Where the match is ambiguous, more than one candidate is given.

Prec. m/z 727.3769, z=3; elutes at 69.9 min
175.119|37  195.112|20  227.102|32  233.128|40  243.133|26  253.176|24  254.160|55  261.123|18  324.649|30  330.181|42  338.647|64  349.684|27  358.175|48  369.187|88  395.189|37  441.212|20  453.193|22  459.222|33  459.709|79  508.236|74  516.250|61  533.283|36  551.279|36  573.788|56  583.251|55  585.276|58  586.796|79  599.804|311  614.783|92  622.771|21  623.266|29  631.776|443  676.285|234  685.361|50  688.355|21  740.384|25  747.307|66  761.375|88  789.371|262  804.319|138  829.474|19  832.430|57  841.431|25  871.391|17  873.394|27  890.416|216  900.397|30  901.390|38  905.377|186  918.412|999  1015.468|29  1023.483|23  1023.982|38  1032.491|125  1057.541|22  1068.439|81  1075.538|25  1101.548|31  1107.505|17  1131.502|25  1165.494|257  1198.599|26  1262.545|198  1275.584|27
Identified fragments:
mz,ion
829.474,y7
685.361,b6
832.430,b7 +F
1057.541,b10 +PAG
Possible sequences:
1) VRTDVNFPAGFM(+15.99)DVVQIQK (low, 60%)

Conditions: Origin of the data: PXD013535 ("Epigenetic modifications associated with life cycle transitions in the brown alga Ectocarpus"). Sample origin: Ectocarpus siliculosus. Conditions of this sample: strain: Ec32; material: histones from isolated nuclei; extract: acid-extracted histones, SDS-PAGE gel band, protease digest. Digestion enzyme: trypsin. Tandem mass spectra were obtained on Q Exactive HF-X by means of HCD fragmentation.